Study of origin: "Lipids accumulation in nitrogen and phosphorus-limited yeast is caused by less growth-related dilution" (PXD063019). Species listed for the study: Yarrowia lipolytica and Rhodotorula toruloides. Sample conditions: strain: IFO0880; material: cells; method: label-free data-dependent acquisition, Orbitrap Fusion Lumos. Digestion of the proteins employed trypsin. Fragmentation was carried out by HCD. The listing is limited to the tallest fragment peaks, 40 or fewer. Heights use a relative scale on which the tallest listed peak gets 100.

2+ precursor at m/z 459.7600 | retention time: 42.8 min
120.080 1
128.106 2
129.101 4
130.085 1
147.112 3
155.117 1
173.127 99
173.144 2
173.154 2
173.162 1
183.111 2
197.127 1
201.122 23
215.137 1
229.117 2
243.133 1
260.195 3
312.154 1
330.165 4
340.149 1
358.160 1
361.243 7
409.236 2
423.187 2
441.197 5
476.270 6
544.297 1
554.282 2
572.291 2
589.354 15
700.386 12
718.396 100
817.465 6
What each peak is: y1-H2O 129.101; y1-NH3 130.085; y1 147.112; a2 173.127; b2-H2O 183.111; internal TL-H2O 197.127; b2 201.122; internal TL 215.137; internal VE 229.117; internal EL 243.133; y2 260.195; b3-H2O 312.154; b3 330.165; internal ELD-H2O 340.149; internal ELD 358.160; y3 361.243; y7^2 409.236; y4 476.270; y5 589.354; y6-H2O 700.386; y6 718.396; y7 817.465
Candidate peptides:
1. TVELDTLK (firm, 99%)
Explained intensity: 93%; Neutral mass: 917.505 Da; Order taken from the database: none